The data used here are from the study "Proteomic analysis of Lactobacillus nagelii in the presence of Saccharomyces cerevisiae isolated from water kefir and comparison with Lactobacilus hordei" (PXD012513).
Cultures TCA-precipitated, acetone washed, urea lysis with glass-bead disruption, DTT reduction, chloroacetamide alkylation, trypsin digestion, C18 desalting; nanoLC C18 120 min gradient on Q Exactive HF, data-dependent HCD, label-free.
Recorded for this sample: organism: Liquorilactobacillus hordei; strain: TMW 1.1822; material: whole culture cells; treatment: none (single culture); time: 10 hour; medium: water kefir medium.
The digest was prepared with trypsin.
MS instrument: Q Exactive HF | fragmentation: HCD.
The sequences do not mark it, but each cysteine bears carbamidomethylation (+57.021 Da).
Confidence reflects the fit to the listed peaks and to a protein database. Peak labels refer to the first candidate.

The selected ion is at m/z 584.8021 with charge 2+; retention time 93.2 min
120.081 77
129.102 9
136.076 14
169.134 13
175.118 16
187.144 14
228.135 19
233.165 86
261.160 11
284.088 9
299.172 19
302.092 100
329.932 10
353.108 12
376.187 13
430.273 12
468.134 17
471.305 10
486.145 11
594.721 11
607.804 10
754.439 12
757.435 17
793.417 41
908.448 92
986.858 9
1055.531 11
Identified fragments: 175.118 y1 +R | 430.273 y4 +AAL | 793.417 y7 +SFE | 908.448 y8 +D | 1055.531 y9 +F | 261.160 b2 +LF | 376.187 b3 +D | 233.165 a2 | 120.081 imm(F)
Peptide call: LFDSFEAALR, 0.99
Precursor error: -2.4 ppm | Backbone bonds with an ion: 5 of 9 | Stretches of unproven order: S4-E6, A7-L9